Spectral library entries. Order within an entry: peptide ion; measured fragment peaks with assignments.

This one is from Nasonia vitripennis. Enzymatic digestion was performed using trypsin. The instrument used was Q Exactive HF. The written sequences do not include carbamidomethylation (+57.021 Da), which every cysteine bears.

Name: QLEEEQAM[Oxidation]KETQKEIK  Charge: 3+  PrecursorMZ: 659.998
653.994,100 "prec-H2O+++"; 197.128,81; 147.113,62 "y1"; 632.659,55
260.196,51 "y2"; 303.212,47; 175.118,42; 804.392,40 "y13++"
627.355,39; 868.915,37 "y14++"; 1102.575,34; 214.154,34 "a2"
642.296,30; 647.987,30; 244.165,18; 237.134,17
875.468,17 "y7"; 874.455,17; 650.833,17; 739.868,17 "y12++"
851.387,16 "b14-NH3++"; 796.386,16; 860.410,16 "y14-NH3++"; 216.135,15
1003.578,15 "y8"; 1081.535,14; 739.322,14 "b6-H2O"; 200.139,13
215.018,13; 842.381,13; 241.081,13 "internal EE-H2O"; 626.989,13
225.123,13 "b2-NH3"; 651.313,13; 772.409,13; 136.076,13
730.854,13; 973.517,12; 837.412,12; 611.327,12 "y10++"
761.388,12; 259.091,12 "internal EE"; 218.150,11; 810.374,11 "b7-H2O"
611.820,11; 859.915,11 "b14++"; 760.355,11; 666.838,11 "y11-NH3++"
502.289,10 "y8++"; 354.166,10 "b3-NH3"; 258.147,9
ID confidence: 99%